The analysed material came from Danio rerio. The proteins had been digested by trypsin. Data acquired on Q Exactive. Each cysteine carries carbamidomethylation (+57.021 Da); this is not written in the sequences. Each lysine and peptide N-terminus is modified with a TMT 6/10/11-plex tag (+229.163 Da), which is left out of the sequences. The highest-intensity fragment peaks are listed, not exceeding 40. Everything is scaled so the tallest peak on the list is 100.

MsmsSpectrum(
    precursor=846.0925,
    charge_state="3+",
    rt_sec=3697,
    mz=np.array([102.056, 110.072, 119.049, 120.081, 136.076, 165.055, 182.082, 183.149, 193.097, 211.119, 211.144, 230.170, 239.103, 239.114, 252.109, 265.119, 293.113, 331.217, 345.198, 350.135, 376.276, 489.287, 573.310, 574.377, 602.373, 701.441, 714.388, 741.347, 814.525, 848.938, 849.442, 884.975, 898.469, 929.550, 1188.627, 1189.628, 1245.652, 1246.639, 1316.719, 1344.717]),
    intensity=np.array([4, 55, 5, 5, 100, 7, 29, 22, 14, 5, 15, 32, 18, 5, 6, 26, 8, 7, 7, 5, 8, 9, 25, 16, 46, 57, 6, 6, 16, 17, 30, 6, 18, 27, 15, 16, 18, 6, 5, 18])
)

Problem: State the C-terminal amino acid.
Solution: Tyrosine, symbol Y.

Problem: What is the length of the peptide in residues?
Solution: Number of residues: 22.

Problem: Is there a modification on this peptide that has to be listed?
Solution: The answer is no.

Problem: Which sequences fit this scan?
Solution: TTGIVLDSGDGVTHNVPIYEGY, probability 99%

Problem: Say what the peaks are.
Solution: 182.082 is y1, 239.103 is y2, 741.347 is y6, 331.217 is b1, 489.287 is b3, 602.373 is b4, 701.441 is b5, 814.525 is b6, 929.550 is b7, 1188.627 is b10, 1245.652 is b11, 1344.717 is b12, 848.938 is b15 2+, 898.469 is b16 2+, 350.135 is y3-H2O, 574.377 is a4, 1316.719 is a12, 183.149 is PI-CO internal, 211.119 is TH-CO internal, 211.144 is PI internal, 239.114 is TH internal, 252.109 is HN internal, 265.119 is YE-CO internal, 293.113 is YE internal, 102.056 is imm. E, 110.072 is imm. H, 136.076 is imm. Y, 230.170 is intact tag, 849.442 is b15 2+ 13C, 1189.628 is b10 13C

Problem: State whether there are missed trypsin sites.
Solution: There are none.

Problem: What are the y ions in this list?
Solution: y1, y2 and y6.

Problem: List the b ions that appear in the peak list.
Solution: b1, b3, b4, b5, b6, b7, b10, b11, b12, b15 and b16.